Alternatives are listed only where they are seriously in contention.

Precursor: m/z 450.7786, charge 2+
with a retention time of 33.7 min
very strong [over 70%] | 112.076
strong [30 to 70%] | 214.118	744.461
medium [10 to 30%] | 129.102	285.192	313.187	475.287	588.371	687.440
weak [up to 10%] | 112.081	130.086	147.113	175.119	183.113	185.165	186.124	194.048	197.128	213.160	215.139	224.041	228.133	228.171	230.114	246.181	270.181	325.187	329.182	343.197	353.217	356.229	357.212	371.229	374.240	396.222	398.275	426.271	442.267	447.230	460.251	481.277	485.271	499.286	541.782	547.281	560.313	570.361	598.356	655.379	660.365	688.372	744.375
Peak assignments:
- y1, 147.113
- y2, 246.181
- y3, 374.240
- y4, 475.287
- y5, 588.371
- y6, 687.440
- y7, 744.461
- b2, 214.118
- b3, 313.187
- b4, 426.271
- b6, 655.379
- y1-NH3, 130.086
- y2-H2O, 228.171
- y3-H2O, 356.229
- y3-NH3, 357.212
- y5-H2O, 570.361
- a1, 129.102
- a2, 186.124
- a3, 285.192
- a4, 398.275
- parent-NH3^2, 442.267
- internal VI-CO, 185.165
- internal IT-H2O, 197.128
- internal VI, 213.160
- internal IT, 215.139
- internal QV, 228.133
- internal TQ, 230.114
- internal GVI, 270.181
- internal ITQ-H2O, 325.187
- internal TQV, 329.182
- internal ITQ, 343.197
- internal GVIT, 371.229
Candidate: K(fo)GVITQVK
Probability: 0.90
Share of listed intensity explained: 67%
Backbone bonds with an ion: 7 of 7
Precursor neutral mass: 899.543 Da

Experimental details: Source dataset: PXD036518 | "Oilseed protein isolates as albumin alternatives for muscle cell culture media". Alkaline extraction (pH 12.5), acid precipitation (pH 4.5), resolubilization at pH 7.2, 3 kDa ultrafiltration; DTT/IAA, S-trap trypsin digestion; nanoLC C18 100-min gradient, Orbitrap Exploris 480 DDA. Recorded for this sample: organism: Glycine max; material: soybean protein isolate; extract: alkaline extraction, acid precipitation, soluble at pH 7.2, ultrafiltration 3 kDa. Digested with trypsin. The measurements used Orbitrap Exploris 480 as the mass spectrometer and HCD for fragmentation.